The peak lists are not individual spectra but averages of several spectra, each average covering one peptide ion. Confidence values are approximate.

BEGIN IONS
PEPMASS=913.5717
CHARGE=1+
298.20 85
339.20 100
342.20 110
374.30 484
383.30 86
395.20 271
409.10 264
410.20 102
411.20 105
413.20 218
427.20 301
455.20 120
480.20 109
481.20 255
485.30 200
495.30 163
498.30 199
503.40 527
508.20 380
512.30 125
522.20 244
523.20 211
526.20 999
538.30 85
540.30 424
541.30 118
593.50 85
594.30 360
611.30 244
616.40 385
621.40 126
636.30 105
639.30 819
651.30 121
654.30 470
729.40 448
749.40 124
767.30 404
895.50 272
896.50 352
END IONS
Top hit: LALIEVQK
P(correct): 0.99
Next best: n/a
Modifications: none; Elemental formula: C42H76N10O12; Intensity explained: 53%; Bonds covered: 6 of 7; From protein: Vitellogenin-1 (VTG1, P87498); Location: 263-270; Stretches of unproven order: L1-A2
Interpreted peaks: b3 298.20; y3 374.30; a4 383.30; b4 411.20; y4-H2O 485.30; y4 503.40; a5 512.30; b5-H2O 522.20; b5 540.30; b5 13C 541.30; a6 611.30; y5 616.40; b6-H2O 621.40; b6 639.30; y6 729.40; b7-H2O 749.40; b7 767.30; prec-H2O 895.50; prec-NH3 896.50

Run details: Taxon: Gallus gallus. How were the ions fragmented? By CID. Fragments were measured at unit resolution, so match them within 0.5 m/z.